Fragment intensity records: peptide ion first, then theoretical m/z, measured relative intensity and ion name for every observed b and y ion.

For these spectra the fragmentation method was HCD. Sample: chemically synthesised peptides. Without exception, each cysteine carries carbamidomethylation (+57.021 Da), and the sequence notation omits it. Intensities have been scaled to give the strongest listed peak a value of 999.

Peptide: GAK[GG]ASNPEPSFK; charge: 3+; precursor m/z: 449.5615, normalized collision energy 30
-----
129.07 <50> "b2+";
147.11 <100> "y1+";
239.64 <40> "y4++";
294.18 <140> "y2+";
322.16 <20> "b6++";
352.68 <290> "y6++";
370.69 <10> "b7++";
371.20 <140> "b3+";
381.21 <110> "y3+";
442.24 <90> "b4+";
478.27 <999> "y4+";
529.27 <90> "b5+";
607.31 <80> "y5+";
643.32 <270> "b6+";
704.36 <330> "y6+";
905.44 <10> "y8+"
-----

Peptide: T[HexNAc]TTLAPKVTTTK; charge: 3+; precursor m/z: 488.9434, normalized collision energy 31
-----
147.11 <100> "y1+";
175.11 <200> "y3++";
248.16 <80> "y2+";
349.21 <50> "y3+";
387.74 <90> "y7++";
423.26 <110> "y8++";
450.26 <100> "y4+";
479.80 <90> "y9++";
530.32 <470> "y10++";
549.32 <80> "y5+";
580.85 <140> "y11++";
677.42 <40> "y6+";
774.47 <999> "y7+";
845.51 <509> "y8+";
958.59 <240> "y9+";
1059.64 <310> "y10+"
-----

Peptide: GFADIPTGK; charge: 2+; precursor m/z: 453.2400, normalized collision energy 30
-----
147.11 <60> "y1+";
204.13 <110> "y2+";
205.10 <440> "b2+";
276.13 <60> "b3+";
305.18 <60> "y3+";
391.16 <60> "b4+";
402.23 <999> "y4+";
515.32 <300> "y5+";
630.35 <300> "y6+";
701.38 <819> "y7+"
-----